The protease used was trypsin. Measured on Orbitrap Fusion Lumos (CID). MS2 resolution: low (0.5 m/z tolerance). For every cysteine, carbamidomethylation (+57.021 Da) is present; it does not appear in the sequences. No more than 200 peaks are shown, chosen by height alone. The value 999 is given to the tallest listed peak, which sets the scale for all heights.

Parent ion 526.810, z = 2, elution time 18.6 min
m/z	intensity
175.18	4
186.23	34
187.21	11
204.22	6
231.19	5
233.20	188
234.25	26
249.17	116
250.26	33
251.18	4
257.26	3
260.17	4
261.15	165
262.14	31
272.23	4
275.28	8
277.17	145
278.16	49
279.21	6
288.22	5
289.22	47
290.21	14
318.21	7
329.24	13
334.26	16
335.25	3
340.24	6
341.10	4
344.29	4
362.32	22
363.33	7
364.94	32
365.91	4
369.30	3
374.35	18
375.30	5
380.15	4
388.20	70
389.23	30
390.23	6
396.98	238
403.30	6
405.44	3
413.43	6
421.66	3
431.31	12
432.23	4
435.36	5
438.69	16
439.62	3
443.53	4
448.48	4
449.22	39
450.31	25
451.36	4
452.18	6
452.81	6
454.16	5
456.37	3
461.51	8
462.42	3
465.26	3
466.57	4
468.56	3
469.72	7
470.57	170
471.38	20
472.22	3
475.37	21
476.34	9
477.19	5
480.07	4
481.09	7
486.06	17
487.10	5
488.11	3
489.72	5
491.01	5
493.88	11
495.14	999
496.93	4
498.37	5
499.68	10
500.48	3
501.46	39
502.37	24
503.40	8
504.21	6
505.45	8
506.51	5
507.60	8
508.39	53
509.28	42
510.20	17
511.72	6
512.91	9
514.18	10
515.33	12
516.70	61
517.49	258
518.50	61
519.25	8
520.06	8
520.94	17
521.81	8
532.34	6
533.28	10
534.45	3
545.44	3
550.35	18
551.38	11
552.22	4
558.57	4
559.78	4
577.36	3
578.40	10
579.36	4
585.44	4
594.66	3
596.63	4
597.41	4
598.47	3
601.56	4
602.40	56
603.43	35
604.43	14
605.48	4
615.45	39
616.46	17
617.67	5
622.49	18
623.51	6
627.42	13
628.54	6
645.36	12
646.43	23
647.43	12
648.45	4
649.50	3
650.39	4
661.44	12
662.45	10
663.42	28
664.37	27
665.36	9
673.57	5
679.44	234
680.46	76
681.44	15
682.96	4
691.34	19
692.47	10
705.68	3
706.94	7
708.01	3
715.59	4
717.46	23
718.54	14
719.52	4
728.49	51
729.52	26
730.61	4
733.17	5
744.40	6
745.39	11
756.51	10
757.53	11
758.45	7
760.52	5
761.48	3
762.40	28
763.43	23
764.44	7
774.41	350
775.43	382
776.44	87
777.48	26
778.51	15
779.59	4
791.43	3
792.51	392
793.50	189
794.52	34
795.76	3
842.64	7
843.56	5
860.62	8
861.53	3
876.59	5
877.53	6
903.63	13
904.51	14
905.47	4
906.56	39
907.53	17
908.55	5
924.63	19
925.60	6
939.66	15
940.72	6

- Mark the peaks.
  [(233.20, "a2"), (261.15, "b2"), (362.32, "y3"), (363.33, "y3 isotope"), (396.98, "y7 2+"), (470.57, "y8 2+"), (475.37, "y4"), (476.34, "y4 isotope"), (663.42, "a6"), (679.44, "y6"), (680.46, "y6 isotope"), (775.43, "y7-NH3"), (776.44, "y7-NH3 isotope"), (792.51, "y7"), (793.50, "y7 isotope"), (906.56, "b8"), (907.53, "b8 isotope")]

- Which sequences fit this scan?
  LFIGM(ox)ISKK
Probability: 99%